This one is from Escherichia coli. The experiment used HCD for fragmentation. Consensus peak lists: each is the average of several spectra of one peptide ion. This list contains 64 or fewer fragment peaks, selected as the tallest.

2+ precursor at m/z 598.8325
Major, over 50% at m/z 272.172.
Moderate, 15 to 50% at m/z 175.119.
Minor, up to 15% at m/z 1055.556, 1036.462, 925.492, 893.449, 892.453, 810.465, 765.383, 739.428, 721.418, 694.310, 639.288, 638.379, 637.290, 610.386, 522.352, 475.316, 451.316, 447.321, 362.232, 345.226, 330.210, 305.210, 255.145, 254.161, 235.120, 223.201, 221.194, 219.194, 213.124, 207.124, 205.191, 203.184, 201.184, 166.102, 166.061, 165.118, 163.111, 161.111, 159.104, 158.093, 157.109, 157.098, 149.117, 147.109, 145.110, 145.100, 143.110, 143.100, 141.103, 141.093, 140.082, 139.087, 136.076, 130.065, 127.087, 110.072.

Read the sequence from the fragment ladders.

Taking the precursor at m/z 598.8325 with its charge of 2+, we get a neutral mass of 1195.650 Da.

The b series goes from the N-terminus, and its starting value is a proton (1.007):
b1 362.232: +361.225 = G with the terminal +304.21
b2 475.316: +113.084 = L/I
b3 638.379: +163.063 = Y
b4 739.428: +101.049 = T
b5 810.465: +71.037 = A
b6 925.492: +115.027 = D
From: last b ion; to: whole peptide (MH+ - H2O); difference: 253.16 = a gap consistent with P + R

That gives [iTRAQ8plex]-GLYTAD<gap 253.16>; these steps do not settle the rest. Leu and Ile weigh the same, so both are written L.

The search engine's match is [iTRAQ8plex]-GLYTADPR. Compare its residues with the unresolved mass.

The gap of 253.16 is PR, calculated 253.154.
Peptide mass: 1195.650 Da (calculated).

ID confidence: secure, 99%
Identified fragments: 136.076: imm Y, 157.109: y1-H2O, 158.093: y1-NH3, 175.119: y1, 254.161: y2-H2O, 255.145: y2-NH3, 272.172: y2, 305.210: intact tag, 362.232: b1, 447.321: a2, 475.316: b2, 610.386: a3, 638.379: b3, 721.418: b4-H2O, 739.428: b4, 810.465: b5, 925.492: b6